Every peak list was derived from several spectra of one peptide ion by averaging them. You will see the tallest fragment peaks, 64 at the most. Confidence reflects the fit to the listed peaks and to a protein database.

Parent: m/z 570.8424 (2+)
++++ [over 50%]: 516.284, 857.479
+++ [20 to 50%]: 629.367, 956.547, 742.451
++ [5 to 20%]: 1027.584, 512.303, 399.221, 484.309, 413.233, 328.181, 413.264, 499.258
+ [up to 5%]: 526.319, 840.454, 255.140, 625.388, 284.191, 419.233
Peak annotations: y3 = 419.233, y4 = 516.284, y5 = 629.367, y6 = 742.451, y7 = 857.479, y8 = 956.547, y9 = 1027.584, b3 = 284.191, b4 = 399.221, b5 = 512.303, b6 = 625.388, y2-17 = 255.140, y4-17 = 499.258, y7-17 = 840.454, a5 = 484.309, VN[+0.9840]L internal = 328.181
Rank 1: LAVN[+0.9840]LIPFPR
Reliability: very high, 99%
Modified residues: deamidation on N4; Elemental formula: C55H89N13O13; Monoisotopic mass: 1139.6703 Da; Share of listed intensity explained: 96%; Bond coverage: 7 of 9; Stretches of unproven order: F8-R10

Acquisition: The analysed material came from Zea mays. Tandem mass spectra were obtained by CID.